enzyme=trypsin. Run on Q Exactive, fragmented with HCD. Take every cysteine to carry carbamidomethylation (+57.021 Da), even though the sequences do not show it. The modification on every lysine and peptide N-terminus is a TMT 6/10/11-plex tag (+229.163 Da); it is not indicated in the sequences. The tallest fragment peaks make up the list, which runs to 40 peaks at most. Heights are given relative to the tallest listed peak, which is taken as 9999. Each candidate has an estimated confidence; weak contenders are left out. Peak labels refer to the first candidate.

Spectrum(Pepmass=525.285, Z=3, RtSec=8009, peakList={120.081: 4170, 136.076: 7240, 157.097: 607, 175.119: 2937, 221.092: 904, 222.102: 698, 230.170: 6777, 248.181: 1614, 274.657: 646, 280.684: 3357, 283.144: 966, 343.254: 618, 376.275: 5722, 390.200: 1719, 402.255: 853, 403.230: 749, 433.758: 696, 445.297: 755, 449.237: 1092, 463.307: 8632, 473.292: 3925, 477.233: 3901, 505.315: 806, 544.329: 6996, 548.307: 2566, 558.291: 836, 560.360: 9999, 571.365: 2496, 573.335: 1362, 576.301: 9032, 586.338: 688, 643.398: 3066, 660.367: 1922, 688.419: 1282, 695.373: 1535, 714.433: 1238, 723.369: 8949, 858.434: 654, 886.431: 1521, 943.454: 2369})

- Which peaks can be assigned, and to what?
  - y1 +K, 376.275
- y2 +S, 463.307
- y3 +P, 560.360
- y3 2+, 280.684
- y5 +GA, 688.419
- b1 +C, 390.200
- b2 +S, 477.233
- b3 +V, 576.301
- b4 +F, 723.369
- b5 +Y, 886.431
- b6 +G, 943.454
- y2-H2O, 445.297
- b3-H2O, 558.291
- a2, 449.237
- a3, 548.307
- a4, 695.373
- a5, 858.434
- internal-YG, 221.092
- immonium F, 120.081
- immonium Y, 136.076
- whole tag, 230.170

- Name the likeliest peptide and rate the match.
  CSVFYGAPSK (secure)

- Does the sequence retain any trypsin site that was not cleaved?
  None were missed.

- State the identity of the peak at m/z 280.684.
  m/z 280.684 represents y3 2+, namely the last 3 residues (PSK), charge 2+.

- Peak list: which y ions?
  y1, y2, y3 and y5.